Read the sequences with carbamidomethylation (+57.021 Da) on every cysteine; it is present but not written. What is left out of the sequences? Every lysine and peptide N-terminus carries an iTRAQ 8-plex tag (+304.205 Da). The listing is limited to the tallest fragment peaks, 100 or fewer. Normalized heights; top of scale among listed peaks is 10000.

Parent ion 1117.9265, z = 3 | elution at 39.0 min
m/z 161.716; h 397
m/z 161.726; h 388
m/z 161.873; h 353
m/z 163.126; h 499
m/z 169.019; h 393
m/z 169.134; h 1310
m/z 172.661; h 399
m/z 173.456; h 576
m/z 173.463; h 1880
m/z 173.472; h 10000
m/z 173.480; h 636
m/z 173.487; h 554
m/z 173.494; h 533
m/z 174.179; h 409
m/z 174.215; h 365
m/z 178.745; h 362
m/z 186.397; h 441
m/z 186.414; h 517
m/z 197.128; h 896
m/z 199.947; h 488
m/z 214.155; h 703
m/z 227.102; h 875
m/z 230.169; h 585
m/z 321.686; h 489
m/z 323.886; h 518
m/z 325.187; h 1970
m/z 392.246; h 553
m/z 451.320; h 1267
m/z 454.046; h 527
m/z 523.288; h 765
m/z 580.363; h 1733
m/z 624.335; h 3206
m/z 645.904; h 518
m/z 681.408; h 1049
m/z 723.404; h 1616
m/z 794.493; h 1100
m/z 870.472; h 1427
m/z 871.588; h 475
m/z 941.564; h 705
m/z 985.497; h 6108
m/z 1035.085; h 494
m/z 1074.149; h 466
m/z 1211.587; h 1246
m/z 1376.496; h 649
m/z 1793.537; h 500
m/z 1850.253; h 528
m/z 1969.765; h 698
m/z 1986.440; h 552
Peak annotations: y1 451.320, y2 580.363, y3 681.408, y4 794.493, y5 941.564, b1 392.246, b2 523.288, b3 624.335, b4 723.404, b5 870.472, b6 985.497, b8 1211.587, internal-PVQ 325.187
Peptide call: SMTVFDPEPVQLADLSTQFFLTEK, confident
Modified residues: only the fixed ones
Matched intensity: 43%
Cleavages seen: 12 of 23
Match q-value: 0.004
Protein: Ubiquitin-activating enzyme E1 1 (UBA1, P22515)
Position in protein: 62-85
Neutral mass: 3350.758 Da
Order taken from the database: P7-E8, P9-F19

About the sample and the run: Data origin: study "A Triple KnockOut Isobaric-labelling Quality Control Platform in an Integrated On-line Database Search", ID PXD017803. The sample derives from Saccharomyces cerevisiae. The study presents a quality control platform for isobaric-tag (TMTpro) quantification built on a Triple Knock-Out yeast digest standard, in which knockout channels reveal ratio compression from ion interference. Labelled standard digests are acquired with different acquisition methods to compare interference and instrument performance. Digested with trypsin. Fragmentation technique: HCD.